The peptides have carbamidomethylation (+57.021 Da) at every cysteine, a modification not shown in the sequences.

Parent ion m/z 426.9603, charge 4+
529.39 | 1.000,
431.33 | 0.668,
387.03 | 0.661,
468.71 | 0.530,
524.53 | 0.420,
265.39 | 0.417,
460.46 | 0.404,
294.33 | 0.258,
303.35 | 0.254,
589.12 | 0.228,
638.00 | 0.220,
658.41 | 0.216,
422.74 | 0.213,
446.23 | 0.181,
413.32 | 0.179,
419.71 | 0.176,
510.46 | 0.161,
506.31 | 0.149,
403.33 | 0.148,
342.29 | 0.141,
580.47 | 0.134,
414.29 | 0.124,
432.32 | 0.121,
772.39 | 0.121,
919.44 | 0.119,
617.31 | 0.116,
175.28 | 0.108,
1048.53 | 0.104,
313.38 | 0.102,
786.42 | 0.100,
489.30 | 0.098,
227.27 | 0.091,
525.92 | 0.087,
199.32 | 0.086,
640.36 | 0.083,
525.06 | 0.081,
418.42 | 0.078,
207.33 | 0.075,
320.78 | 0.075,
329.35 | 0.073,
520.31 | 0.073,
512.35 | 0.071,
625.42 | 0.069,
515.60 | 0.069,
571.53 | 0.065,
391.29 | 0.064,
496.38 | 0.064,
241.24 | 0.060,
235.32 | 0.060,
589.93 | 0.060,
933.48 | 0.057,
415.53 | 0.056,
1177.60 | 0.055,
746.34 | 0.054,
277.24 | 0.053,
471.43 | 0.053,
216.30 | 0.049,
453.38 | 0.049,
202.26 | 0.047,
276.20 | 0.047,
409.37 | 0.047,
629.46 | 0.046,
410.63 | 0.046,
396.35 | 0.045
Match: RHHPEDFQEPEKR
Certainty: very high
Mods: none; Error: -0.4 ppm; Intensity explained: 67%; Bond coverage: 11 of 12; Taxon: Pogona vitticeps; Neutral mass: 1703.812 Da; Order taken from the database: R1-H2
Assigned peaks: 175.28 [y1+]; 216.30 [b3++]; 265.39 [y4++]; 276.20 [b2-H2O+]; 277.24 [b2-NH3+]; 294.33 [b2+]; 303.35 [y2+]; 329.35 [b5++]; 387.03 [b6++]; 403.33 [a3+]; 413.32 [b3-H2O+]; 422.74 [prec-H2O++++]; 431.33 [b3+]; 432.32 [y3+]; 460.46 [b7++]; 512.35 [y4-NH3+]; 524.53 [b8++]; 525.06 [y8++]; 529.39 [y4+]; 580.47 [y9-H2O++ or b9-NH3++]; 589.12 [b9++ or y9++]; 638.00 [y10++]; 640.36 [b5-NH3+ or y5-H2O+]; 658.41 [y5+]; 772.39 [b6+]; 786.42 [y6+]; 919.44 [b7+]; 933.48 [y7+]; 1048.53 [y8+]; 1177.60 [y9+]

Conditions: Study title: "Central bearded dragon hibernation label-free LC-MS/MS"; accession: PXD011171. The sample was taken from Pogona vitticeps. The sample was digested using trypsin. Data were collected on Orbitrap Fusion Lumos. MS2 resolution: low (0.5 m/z tolerance).